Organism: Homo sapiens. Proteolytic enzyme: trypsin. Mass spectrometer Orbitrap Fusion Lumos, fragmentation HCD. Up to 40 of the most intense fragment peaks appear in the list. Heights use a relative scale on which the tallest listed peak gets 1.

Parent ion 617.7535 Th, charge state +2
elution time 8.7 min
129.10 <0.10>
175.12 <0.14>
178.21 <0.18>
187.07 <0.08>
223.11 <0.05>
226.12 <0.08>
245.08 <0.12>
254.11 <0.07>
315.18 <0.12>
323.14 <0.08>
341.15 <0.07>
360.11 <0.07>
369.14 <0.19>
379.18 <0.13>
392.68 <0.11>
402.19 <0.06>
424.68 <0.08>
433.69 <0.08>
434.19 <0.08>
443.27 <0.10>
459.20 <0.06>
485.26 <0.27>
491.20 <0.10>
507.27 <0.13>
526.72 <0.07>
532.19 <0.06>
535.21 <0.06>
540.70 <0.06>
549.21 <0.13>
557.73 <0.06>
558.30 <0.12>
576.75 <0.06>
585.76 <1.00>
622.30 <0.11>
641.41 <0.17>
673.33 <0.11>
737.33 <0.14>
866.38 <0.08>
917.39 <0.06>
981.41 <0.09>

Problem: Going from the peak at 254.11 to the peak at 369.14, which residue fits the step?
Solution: Here the gap is 115.03, a match for aspartate (D) with its residue mass of 115.03.

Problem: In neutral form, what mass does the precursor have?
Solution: By the relation M = (m/z − 1.00728) × 2, M is 1233.492 Da.

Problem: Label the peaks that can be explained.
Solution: 175.12 = y1, 379.18 = y3, 507.27 = y4, 622.30 = y5, 737.33 = y6, 866.38 = y7, 433.69 = y7++, 981.41 = y8, 491.20 = y8++, 526.72 = y9++, 254.11 = b3, 369.14 = b4, 315.18 = y3-CH4SO, 443.27 = y4-CH4SO, 558.30 = y5-CH4SO, 673.33 = y6-CH4SO, 424.68 = y7-H2O++, 459.20 = y8-CH4SO++, 226.12 = a3, 341.15 = a4, 585.76 = precursor-CH4SO++, 360.11 = int DED, 434.19 = y7++ iso1

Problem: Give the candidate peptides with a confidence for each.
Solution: {"(pyro)-QAADEDDKGM(ox)R": "99%"}

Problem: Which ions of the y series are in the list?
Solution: y1, y3, y4, y5, y6, y7, y8 and y9.

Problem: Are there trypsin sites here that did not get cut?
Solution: 1, on the C-terminal side of K8.

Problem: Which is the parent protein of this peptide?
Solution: Protein PRRC2A (PRRC2A, P48634), residues 812 to 822.